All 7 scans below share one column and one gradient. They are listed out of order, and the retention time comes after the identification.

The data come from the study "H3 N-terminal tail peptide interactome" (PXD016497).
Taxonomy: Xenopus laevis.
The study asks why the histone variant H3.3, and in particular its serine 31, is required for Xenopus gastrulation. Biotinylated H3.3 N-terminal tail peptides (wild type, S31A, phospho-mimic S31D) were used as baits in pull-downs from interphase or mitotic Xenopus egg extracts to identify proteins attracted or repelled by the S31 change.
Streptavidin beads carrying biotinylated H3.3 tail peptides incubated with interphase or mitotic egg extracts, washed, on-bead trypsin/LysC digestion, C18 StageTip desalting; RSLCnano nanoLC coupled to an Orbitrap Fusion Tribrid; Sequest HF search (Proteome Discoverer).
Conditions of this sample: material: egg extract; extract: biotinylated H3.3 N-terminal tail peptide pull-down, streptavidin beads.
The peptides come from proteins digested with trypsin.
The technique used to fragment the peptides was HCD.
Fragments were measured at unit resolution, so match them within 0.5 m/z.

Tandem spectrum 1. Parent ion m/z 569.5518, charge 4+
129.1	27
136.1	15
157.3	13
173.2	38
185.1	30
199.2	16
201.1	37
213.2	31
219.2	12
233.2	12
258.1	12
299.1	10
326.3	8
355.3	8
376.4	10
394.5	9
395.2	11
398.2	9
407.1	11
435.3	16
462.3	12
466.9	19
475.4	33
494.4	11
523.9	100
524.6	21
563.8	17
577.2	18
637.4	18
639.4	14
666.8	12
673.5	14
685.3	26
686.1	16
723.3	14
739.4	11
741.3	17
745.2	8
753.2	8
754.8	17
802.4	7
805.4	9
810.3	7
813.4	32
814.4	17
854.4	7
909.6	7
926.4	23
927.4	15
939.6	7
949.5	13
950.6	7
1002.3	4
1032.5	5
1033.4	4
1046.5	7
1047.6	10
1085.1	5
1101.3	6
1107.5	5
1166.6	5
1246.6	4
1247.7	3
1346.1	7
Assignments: 213.2: y_3++ +HLR, 949.5: y_7+, 475.4: y_7++, 1046.5: y_8+ +P, 523.9: y_8++, 673.5: y_16+++, 258.1: b_2+ +EK, 355.3: b_3+ +P, 741.3: b_6+ +EQE, 854.4: b_7+ +L, 805.4: b_13++, 926.4: b_15++ +LQ, 723.3: b_6-H2O+, 950.6: y_7+ isotope
Peptide matches:
  EKPEQELFIDPPWLQHLR (secure)
Retention time: 76.5 min

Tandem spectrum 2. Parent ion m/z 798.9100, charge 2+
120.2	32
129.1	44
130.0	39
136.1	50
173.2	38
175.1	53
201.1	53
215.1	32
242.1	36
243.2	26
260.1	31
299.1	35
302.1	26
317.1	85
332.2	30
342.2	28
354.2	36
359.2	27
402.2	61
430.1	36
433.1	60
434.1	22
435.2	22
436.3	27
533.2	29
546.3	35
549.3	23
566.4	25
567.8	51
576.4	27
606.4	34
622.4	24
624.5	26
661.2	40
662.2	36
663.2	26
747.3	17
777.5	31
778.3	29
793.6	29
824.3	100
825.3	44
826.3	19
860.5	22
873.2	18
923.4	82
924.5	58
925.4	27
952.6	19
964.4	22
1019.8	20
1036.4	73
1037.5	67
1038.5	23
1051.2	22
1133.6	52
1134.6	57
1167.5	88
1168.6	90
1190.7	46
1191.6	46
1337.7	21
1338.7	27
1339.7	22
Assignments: 332.2: y_3+ +NAK, 433.1: y_4+ +T, 546.3: y_5+ +I, 661.2: y_6+ +D, 824.3: y_7+ +Y, 923.4: y_8+ +V, 1036.4: y_9+ +L, 1167.5: y_10+ +M, 1337.7: y_12+ +GI, 260.1: b_3+ +GAM, 317.1: b_4+ +G, 430.1: b_5+ +I, 242.1: b_3-H2O+, 299.1: b_4-H2O+, 533.2: a_6+, 136.1: imm. Y, 434.1: y_4+ isotope, 825.3: y_7+ isotope, 924.5: y_8+ isotope
Peptide matches:
  GAMGIMLVYDITNAK (secure)
Retention time: 90.5 min

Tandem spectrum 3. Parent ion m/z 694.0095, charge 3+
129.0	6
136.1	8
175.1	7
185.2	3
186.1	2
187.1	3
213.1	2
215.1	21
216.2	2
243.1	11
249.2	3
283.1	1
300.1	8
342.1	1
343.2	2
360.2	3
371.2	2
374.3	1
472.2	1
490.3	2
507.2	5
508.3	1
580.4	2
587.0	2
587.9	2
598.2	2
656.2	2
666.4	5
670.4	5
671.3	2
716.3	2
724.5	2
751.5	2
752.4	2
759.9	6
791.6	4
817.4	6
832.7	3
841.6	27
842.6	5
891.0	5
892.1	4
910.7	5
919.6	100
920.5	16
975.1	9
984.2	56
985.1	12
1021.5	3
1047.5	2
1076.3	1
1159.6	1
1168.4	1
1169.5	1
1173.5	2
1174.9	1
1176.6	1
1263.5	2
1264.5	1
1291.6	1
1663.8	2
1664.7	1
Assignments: 175.1: y_1+ +R, 360.2: y_3+ +GK, 507.2: y_4+ +F, 670.4: y_5+ +Y, 817.4: y_6+ +F, 1047.5: y_8+ +TE, 1176.6: y_9+ +E, 1291.6: y_10+ +D, 759.9: y_12++ +AR, 841.6: y_13++ +Y, 891.0: y_14++ +V, 919.6: y_15++ +G, 984.2: y_16++ +E, 243.1: b_2+ +IE, 300.1: b_3+ +G, 1263.5: b_11+, 343.2: y_3-NH3+, 975.1: y_16-H2O++, 215.1: a_2+, 371.2: a_4+, 136.1: imm. Y, 508.3: y_4+ isotope, 671.3: y_5+ isotope, 1264.5: b_11+ isotope
Peptide matches:
  IEGVYARDETEFYFGKR (secure)
Retention time: 43.2 min

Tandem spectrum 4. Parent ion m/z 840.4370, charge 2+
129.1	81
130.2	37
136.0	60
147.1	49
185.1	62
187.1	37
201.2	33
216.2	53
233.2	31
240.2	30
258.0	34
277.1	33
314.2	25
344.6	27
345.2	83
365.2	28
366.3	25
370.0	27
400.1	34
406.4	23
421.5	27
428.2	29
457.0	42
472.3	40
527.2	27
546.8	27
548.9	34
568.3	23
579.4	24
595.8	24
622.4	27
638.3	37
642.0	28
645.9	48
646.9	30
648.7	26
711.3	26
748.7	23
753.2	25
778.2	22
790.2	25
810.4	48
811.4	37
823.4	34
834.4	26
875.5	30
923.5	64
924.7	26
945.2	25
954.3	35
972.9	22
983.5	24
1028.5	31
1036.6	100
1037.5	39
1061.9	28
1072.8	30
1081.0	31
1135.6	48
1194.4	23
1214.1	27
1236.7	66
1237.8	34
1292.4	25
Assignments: 147.1: y_1+ +K, 365.2: y_3+ +FA, 638.3: y_5+ +SW, 810.4: y_7+ +GD, 923.5: y_8+ +L, 1036.6: y_9+ +L, 1135.6: y_10+ +V, 568.3: y_10++, 1236.7: y_11+ +T, 790.2: y_14++ +NEV, 216.2: b_2+ +TN, 345.2: b_3+ +E, 129.1: y_1-H2O+, 527.2: b_5-H2O+, 924.7: y_8+ isotope, 1037.5: y_9+ isotope, 1237.8: y_11+ isotope
Peptide matches:
  TNEVTVLLGDSWFAK (secure)
Retention time: 94.8 min

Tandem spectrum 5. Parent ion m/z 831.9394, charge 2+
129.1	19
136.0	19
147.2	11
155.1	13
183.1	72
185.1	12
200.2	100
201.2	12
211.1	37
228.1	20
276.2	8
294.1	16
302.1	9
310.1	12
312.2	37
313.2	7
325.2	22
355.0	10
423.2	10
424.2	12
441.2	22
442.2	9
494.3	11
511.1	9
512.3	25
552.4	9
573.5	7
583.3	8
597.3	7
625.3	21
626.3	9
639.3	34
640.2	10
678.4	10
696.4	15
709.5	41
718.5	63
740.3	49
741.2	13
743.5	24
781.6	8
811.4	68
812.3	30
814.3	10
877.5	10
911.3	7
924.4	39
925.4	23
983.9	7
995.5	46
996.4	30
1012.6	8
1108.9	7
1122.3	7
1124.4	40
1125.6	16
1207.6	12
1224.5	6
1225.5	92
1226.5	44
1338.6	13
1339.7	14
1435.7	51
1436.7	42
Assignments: 147.2: y_1+ +K, 310.1: y_2+ +Y, 424.2: y_3+ +N, 552.4: y_4+ +Q, 639.3: y_5+ +S, 740.3: y_6+ +T, 811.4: y_7+ +A, 924.4: y_8+ +L, 995.5: y_9+ +A, 1124.4: y_10+ +E, 1225.5: y_11+ +T, 1338.6: y_12+ +L, 1435.7: y_13+ +P, 718.5: y_13++, 228.1: b_2+ +NL, 325.2: b_3+ +P, 129.1: y_1-H2O+, 1207.6: y_11-H2O+, 211.1: b_2-NH3+, 200.2: a_2+, 136.0: imm. Y, 640.2: y_5+ isotope, 741.2: y_6+ isotope, 812.3: y_7+ isotope, 925.4: y_8+ isotope, 996.4: y_9+ isotope, 1125.6: y_10+ isotope, 1226.5: y_11+ isotope, 1436.7: y_13+ isotope
Peptide matches:
  NLPLTEALATSQNYK (secure)
Retention time: 61.0 min

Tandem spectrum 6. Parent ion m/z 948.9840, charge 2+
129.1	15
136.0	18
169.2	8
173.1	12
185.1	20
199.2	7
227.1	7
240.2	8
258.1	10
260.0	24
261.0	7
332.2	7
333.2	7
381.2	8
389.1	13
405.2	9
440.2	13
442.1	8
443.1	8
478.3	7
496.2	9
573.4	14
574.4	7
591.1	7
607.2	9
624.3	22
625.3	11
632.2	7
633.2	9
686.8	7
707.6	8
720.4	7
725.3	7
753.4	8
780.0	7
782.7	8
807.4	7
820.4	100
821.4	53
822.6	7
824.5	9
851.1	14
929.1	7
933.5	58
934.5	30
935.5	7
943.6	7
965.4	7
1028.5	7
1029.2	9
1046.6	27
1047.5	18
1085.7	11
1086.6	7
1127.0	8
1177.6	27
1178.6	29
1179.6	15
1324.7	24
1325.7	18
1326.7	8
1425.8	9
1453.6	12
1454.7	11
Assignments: 381.2: y_3+ +SFK, 496.2: y_4+ +D, 624.3: y_6+ +GA, 820.4: y_8+ +PV, 933.5: y_9+ +L, 1046.6: y_10+ +I, 1177.6: y_11+ +M, 1324.7: y_12+ +F, 1453.6: y_13+ +E, 185.1: b_2+ +LA, 573.4: b_5+ +MQE, 720.4: b_6+ +F, 129.1: y_1-H2O+, 478.3: y_4-H2O+, 607.2: y_6-NH3+, 1028.5: y_10-H2O+, 625.3: y_6+ isotope, 821.4: y_8+ isotope, 934.5: y_9+ isotope, 1047.5: y_10+ isotope, 1325.7: y_12+ isotope, 1454.7: y_13+ isotope
Peptide matches:
  LAMQEFMILPVGADSFK (secure)
Retention time: 106.7 min

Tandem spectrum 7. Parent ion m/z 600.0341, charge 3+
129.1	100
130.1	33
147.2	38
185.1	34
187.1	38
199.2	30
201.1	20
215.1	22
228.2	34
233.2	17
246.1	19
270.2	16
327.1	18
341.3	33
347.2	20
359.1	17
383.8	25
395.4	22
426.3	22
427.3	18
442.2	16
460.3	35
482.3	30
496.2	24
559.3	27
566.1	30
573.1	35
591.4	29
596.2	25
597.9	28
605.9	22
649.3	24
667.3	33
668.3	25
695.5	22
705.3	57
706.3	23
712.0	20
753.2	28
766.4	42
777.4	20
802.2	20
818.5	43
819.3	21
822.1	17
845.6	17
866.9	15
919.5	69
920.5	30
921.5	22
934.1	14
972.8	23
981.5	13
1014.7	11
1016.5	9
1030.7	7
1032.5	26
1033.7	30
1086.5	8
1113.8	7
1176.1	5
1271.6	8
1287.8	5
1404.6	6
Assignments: 147.2: y_1+ +K, 246.1: y_2+ +V, 347.2: y_3+ +T, 460.3: y_4+ +L, 591.4: y_5+ +M, 705.3: y_6+ +N, 818.5: y_7+ +L, 919.5: y_8+ +T, 1032.5: y_9+ +L, 228.2: b_2+ +VK, 341.3: b_3+ +I, 667.3: b_7+, 766.4: b_8+ +V, 383.8: b_8++, 129.1: y_1-H2O+, 442.2: y_4-H2O+, 1113.8: y_10-H2O+, 649.3: b_7-H2O+, 482.3: b_10-H2O++ or b_10-NH3++, 566.1: y_10++ or b_6+, 706.3: y_6+ isotope, 819.3: y_7+ isotope, 920.5: y_8+ isotope
Peptide matches:
  VKIPAGTVLTLNMLTVK (secure)
Retention time: 76.4 min